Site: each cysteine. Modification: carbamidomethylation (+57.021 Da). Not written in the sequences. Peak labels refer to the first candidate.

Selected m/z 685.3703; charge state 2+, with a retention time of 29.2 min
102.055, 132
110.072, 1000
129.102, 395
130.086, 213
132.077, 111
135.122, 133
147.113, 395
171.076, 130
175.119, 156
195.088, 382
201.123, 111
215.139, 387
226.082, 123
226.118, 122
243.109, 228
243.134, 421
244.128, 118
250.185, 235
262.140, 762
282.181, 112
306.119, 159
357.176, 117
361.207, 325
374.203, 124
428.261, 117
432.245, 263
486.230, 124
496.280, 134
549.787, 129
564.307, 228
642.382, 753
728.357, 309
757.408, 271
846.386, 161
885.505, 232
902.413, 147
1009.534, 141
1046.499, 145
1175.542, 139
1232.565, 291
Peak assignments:
- Imm-E, 102.06
- y1-H2O, 129.10
- y1-NH3, 130.09
- y1, 147.11
- a2, 215.14
- internal-NQ, 243.11
- b2, 243.13
- y2-H2O, 244.13
- y2, 262.14
- internal-PLA, 282.18
- b3, 357.18
- y3, 361.21
- y4, 432.25
- internal-NQKD, 486.23
- internal-PLAVD, 496.28
- y10²⁺, 564.31
- y6, 642.38
- b6, 728.36
- y7, 757.41
- y8, 885.51
- b9, 1009.53
Proposed peptides:
* LENQKDPLAVDK - 99%
Molecular formula: C59H100N16O21; Calculated mass: 1368.7249 Da; Explained intensity: 61%; Bond coverage: 9 of 11; Protein match: Protein S100-A10 (S100a10, P08207); Species: Mus musculus; Precursor neutral mass: 1368.726 Da; Residues whose order the peaks leave open: L1-E2, P7-L8

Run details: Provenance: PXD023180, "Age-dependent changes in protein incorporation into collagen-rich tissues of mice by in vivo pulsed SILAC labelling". Material from Mus musculus was analysed. Sample conditions: treatment: pulsed SILAC heavy lysine diet. Proteins were cut into peptides with trypsin. Fragmentation method: HCD.